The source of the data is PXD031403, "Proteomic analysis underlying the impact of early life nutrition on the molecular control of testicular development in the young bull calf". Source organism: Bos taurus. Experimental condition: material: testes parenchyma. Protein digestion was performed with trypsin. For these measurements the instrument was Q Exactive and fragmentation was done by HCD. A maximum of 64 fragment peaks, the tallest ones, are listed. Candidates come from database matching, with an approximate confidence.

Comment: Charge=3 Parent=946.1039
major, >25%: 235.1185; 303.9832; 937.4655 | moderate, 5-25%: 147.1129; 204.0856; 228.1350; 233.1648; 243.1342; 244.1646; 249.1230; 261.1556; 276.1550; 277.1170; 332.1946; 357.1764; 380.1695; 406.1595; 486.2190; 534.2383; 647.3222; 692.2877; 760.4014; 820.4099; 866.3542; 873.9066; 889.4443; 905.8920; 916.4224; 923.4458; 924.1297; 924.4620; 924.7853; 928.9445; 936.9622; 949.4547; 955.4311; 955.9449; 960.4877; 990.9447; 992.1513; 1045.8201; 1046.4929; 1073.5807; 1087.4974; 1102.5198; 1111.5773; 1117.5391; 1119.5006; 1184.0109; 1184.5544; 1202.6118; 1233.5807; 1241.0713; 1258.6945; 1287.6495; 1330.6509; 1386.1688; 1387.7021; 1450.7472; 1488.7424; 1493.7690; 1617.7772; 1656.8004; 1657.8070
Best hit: IGGELEEQAVM(+15.99)LDDFSHELESTQSR (prob. 90%)
Formula: C118H186N32O47S | Calculated monoisotopic mass: 2835.2869 Da | Error: +1.1 ppm | Share of listed intensity explained: 11% | Source protein: STX6 protein (STX6, A2VE18) | Residues: 190-214 | Precursor neutral mass: 2835.290 Da
Peak assignments: y(19)++ = 1119.50, b(4) = 357.18, y(17)++ = 990.94, y(15)++ = 905.89, y(7) = 820.41, y(8) = 949.45, y(20)++ = 1184.01, b(3) = 228.14, y(19)-CH4SO++ = 1087.50, y(16)++ = 955.43